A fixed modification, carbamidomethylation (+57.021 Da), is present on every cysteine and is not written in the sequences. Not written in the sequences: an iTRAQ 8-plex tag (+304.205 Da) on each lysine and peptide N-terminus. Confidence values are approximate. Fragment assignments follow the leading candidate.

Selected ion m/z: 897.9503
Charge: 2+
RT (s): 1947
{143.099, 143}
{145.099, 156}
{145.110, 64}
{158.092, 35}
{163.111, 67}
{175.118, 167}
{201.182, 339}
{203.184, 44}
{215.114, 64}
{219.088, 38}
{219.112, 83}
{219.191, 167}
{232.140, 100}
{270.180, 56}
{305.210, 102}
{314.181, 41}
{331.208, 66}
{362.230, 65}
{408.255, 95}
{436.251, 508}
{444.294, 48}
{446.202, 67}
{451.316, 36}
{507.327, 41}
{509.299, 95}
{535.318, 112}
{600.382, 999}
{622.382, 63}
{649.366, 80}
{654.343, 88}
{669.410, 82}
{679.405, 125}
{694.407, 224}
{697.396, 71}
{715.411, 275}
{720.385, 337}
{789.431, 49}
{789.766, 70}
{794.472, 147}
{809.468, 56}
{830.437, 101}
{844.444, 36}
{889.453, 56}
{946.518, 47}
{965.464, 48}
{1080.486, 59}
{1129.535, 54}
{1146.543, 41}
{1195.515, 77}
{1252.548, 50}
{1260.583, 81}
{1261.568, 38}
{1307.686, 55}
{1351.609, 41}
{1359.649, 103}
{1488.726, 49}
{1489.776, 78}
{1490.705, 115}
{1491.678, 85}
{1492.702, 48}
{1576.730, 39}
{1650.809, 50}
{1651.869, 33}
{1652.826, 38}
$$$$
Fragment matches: y1-NH3+ (158.092) | y1+ (175.118) | y2-NH3+ (215.114) | y2+ (232.140) | internal GVI (270.180) | whole tag (305.210) | y3-NH3+ (314.181) | y3+ (331.208) | a1+ (408.255) | b1+ (436.251) | y4+ (444.294) | a2+ (507.327) | b2+ (535.318) | y6+ (600.382) | b3+ (649.366) | y7+ (715.411) | y8+ (830.437) | b6+ (965.464) | b7+ (1080.486) | y11+ (1146.543) | b8+ (1195.515) | b9+ (1252.548) | y12+ (1260.583) | b10+ (1351.609) | y13+ (1359.649)
Proposed peptide: MVNSNDDN[Deamidated]GVIVGR, 0.99
Mods: deamidation on N8
Chemical formula: C66[13C]7H123N22[15N]O27S
Error: -1.3 ppm
Explained intensity: 49%
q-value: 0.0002
Observed mass: 1793.886 Da

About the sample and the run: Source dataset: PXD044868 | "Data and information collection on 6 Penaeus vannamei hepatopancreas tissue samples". The sample was sourced from Penaeus vannamei. Sample details: material: hepatopancreas; treatment: white spot syndrome virus infection; time: 12 h post infection. Proteins were proteolysed with trypsin. Tandem mass spectra were obtained on Q Exactive HF.